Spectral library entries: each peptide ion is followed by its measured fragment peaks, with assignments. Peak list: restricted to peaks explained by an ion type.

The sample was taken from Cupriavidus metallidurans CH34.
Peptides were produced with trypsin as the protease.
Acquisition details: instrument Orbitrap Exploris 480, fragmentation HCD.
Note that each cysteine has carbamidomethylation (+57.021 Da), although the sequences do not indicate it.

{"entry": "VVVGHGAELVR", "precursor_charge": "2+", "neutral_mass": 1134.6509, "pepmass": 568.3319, "mz_array": [158.092, 167.093, 171.149, 175.118, 195.087, 199.144, 294.156, 391.219, 419.731, 469.261, 587.353, 644.371, 781.428, 838.453, 937.522], "intensity_array": [17, 17, 100, 66, 21, 69, 12, 63, 47, 47, 18, 99, 26, 79, 69], "assignment": ["y1-NH3", "internal GH-CO", "a2", "y1", "internal GH", "b2", "internal VGH", "y7++", "y8++", "y9++", "y5", "y6", "y7", "y8", "y9"]}
Estimated confidence: 99%

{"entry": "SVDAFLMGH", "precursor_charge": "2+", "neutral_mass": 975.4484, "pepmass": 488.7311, "mz_array": [104.053, 110.071, 120.081, 156.076, 159.113, 187.107, 213.098, 302.137, 334.138, 344.139, 457.223, 604.297, 675.326], "intensity_array": [10, 42, 53, 30, 100, 23, 29, 8, 14, 15, 7, 8, 9], "assignment": ["M immonium", "H immonium", "F immonium", "y1", "a2", "b2", "y2", "b3", "internal DAF", "y3", "y4", "y5", "y6"]}
Estimated confidence: 99%

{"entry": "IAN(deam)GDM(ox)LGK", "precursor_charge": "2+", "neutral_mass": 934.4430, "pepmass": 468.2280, "mz_array": [129.102, 147.113, 157.133, 185.128, 204.134, 233.131, 261.128, 288.084, 317.218, 359.120, 376.168, 400.257, 435.117, 464.253, 572.303, 636.302, 687.331, 733.316, 734.306, 751.328, 758.368, 804.353, 822.365], "intensity_array": [13, 9, 100, 42, 18, 12, 5, 7, 13, 4, 5, 8, 8, 12, 15, 29, 60, 5, 6, 67, 64, 7, 78], "assignment": ["y1-H2O", "y1", "a2", "b2", "y2", "internal M(ox)L-CO", "internal M(ox)L", "internal N(deam)GD", "y3", "internal AN(deam)GD", "y7++", "y4-CH4SO", "internal N(deam)GDM(ox)", "y4", "y6-CH4SO", "y6", "y7-CH4SO", "y7-H2O", "y7-NH3", "y7", "y8-CH4SO", "y8-H2O", "y8"]}
Estimated confidence: 99%